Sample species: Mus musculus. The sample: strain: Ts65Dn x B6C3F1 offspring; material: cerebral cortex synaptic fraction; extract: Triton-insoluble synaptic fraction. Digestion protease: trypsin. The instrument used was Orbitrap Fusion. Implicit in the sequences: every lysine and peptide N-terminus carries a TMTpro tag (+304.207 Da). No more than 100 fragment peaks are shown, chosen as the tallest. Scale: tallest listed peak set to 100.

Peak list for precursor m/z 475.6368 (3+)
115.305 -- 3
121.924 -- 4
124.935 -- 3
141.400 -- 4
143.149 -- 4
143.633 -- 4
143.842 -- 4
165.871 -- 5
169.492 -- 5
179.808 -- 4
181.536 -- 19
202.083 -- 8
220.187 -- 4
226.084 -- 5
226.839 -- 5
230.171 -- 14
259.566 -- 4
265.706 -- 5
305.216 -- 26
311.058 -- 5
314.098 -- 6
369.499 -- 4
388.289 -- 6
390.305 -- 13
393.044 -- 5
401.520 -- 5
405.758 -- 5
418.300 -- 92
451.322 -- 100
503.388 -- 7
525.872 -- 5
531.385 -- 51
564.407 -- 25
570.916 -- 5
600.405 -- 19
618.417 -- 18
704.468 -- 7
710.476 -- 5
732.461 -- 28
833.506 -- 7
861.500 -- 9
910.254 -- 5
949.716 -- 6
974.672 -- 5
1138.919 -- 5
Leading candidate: LLSNELK
Reliability: confident, 98%
Alternatives: none
Precursor error: -0.7 ppm; Backbone bonds with an ion: 6 of 6; Precursor neutral mass: 1423.889 Da
Fragment annotation: 451.322 [y1], 418.300 [b1], 531.385 [b2], 732.461 [b4], 305.216 [tag ion], 564.407 [y2], 600.405 [b3-H2O], 618.417 [b3], 390.305 [a1], 861.500 [b5], 202.083 [internal SN], 704.468 [a4], 503.388 [a2], 833.506 [a5]